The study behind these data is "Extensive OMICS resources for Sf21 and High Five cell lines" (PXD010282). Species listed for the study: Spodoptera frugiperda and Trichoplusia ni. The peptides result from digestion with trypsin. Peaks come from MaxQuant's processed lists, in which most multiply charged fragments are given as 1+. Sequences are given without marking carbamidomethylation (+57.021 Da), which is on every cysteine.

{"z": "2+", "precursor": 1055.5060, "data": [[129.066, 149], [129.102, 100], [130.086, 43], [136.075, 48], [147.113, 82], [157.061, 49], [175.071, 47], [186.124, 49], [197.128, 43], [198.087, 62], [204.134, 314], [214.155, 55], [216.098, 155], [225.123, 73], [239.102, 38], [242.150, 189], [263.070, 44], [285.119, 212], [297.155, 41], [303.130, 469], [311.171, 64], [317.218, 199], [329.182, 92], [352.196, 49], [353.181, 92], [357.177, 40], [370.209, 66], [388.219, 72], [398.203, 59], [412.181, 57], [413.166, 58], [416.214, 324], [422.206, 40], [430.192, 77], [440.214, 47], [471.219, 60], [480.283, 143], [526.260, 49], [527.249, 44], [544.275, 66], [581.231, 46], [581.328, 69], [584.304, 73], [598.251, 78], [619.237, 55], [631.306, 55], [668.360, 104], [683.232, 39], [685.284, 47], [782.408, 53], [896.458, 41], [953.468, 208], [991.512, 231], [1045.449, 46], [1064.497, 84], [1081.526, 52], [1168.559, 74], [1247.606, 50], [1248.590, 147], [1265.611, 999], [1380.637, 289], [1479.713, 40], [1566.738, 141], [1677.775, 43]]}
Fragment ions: 147.113 (y1) | 204.134 (y2) | 317.218 (y3) | 480.283 (y4) | 581.328 (y5) | 668.360 (y6) | 782.408 (y7) | 953.468 (y9) | 1081.526 (y10) | 1168.559 (y11) | 1265.611 (y12) | 1380.637 (y13) | 1479.713 (y14) | 1566.738 (y15) | 175.071 (b2) | 303.130 (b3) | 416.214 (b4) | 544.275 (b5) | 631.306 (b6) | 129.102 (y1-H2O) | 130.086 (y1-NH3) | 186.124 (y2-H2O) | 1064.497 (y10-NH3) | 1247.606 (y12-H2O) | 1248.590 (y12-NH3) | 1677.775 (y16-NH3) | 157.061 (b2-H2O) | 285.119 (b3-H2O) | 398.203 (b4-H2O) | 526.260 (b5-H2O) | 527.249 (b5-NH3) | 388.219 (a4) | 198.087 (int. SQ-H2O) | 214.155 (int. QL-CO) | 216.098 (int. SQ) | 242.150 (int. QL) | 311.171 (int. SQL-H2O) | 329.182 (int. SQL) | 370.209 (int. QLQ) | 430.192 (int. QSVD) | 598.251 (int. PSQGNN) | 136.075 (Imm-Y)
Rank 1: SSQLQSVDPSQGNNSTYLGK
How sure: 0.99
Mods: none
Molecular formula: C87H140N26O35
Precursor error: +0.0 ppm
Intensity explained: 80%
Bond coverage: 17 of 19
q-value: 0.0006
Measured neutral mass: 2108.997 Da